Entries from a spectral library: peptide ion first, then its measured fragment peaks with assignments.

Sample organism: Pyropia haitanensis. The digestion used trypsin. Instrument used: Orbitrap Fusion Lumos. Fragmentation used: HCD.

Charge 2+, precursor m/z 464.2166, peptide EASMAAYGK
102.055 <8.6> "a1"
104.052 <14.0> "immonium M"
129.102 <20.6> "y1-H2O"
130.086 <6.7> "y1-NH3"
136.076 <10.3> "immonium Y"
143.081 <17.8> "int(AA)"
146.064 <4.0>
147.113 <20.1> "y1"
149.044 <6.3>
155.082 <26.2>
167.054 <4.8>
173.069 <3.7>
173.092 <37.7> "a2"
175.120 <7.8>
178.228 <30.7>
183.077 <18.3> "b2-H2O"
186.124 <12.0> "y2-H2O"
191.085 <22.4> "int(SM-CO)"
201.086 <10.6> "b2"
204.134 <59.1> "y2"
207.111 <4.4>
219.079 <9.7> "int(SM)"
242.114 <6.3>
270.109 <14.3> "b3-H2O"
274.123 <5.3> "int(MAA)"
278.153 <9.9>
290.117 <13.6> "int(ASM)"
307.141 <22.7>
325.152 <32.1>
342.016 <7.2>
343.018 <24.0>
359.030 <15.1>
360.030 <17.6>
361.028 <94.6>
361.151 <13.7>
367.199 <59.7> "y3"
383.137 <5.8>
401.152 <17.3> "b4-H2O"
431.087 <45.0>
438.236 <46.6> "y4"
472.185 <15.2> "b5-H2O"
509.274 <100.0> "y5"
523.272 <5.6>
524.248 <6.2>
543.333 <12.0>
640.338 <25.7>
651.332 <5.4>
727.346 <37.3> "y7"
755.362 <6.8>
798.393 <6.2> "y8"
Conf.: firm

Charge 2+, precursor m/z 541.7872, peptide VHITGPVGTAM
133.031 <12.9>
136.075 <19.2>
141.065 <17.8>
150.057 <87.8> "y1"
151.083 <10.0>
173.094 <14.4>
173.127 <59.0>
175.118 <23.4>
178.235 <37.3>
198.087 <9.0>
201.122 <36.0>
212.103 <24.2>
215.140 <13.1> "int(IT)"
220.108 <10.8>
221.095 <59.9> "y2"
237.134 <48.5> "b2"
270.145 <10.9>
284.158 <8.4>
302.168 <13.8>
303.174 <39.9> "b6²⁺"
328.148 <9.2>
338.710 <17.3>
350.220 <43.9> "b3"
352.709 <10.1> "b7²⁺"
355.201 <9.8> "int(TGPV)"
361.155 <12.9> "y4-H2O"
364.127 <9.3>
389.249 <10.3>
394.207 <13.8>
408.738 <21.6>
409.234 <13.4>
410.133 <14.2>
422.735 <27.5> "b9-H2O²⁺"
428.146 <13.3>
441.210 <11.1>
444.262 <12.2>
451.263 <13.8> "b4"
478.246 <72.6>
490.279 <8.5> "b5-H2O"
506.847 <13.8>
507.175 <13.0>
508.289 <65.9> "b5"
513.245 <30.0>
523.241 <24.3>
527.260 <34.8>
528.324 <11.4>
591.315 <24.2>
605.336 <10.6> "b6"
624.311 <10.8>
676.411 <11.7> "a7"
704.413 <58.3> "b7"
705.430 <17.4>
761.433 <39.1> "b8"
762.425 <15.2>
770.371 <100.0>
780.410 <28.9>
818.440 <11.4>
839.443 <10.9>
844.468 <54.8> "b9-H2O"
862.484 <25.9> "b9"
883.460 <49.9>
915.488 <15.8> "b10-H2O"
933.507 <47.6> "b10"
1061.600 <39.3>
Conf.: firm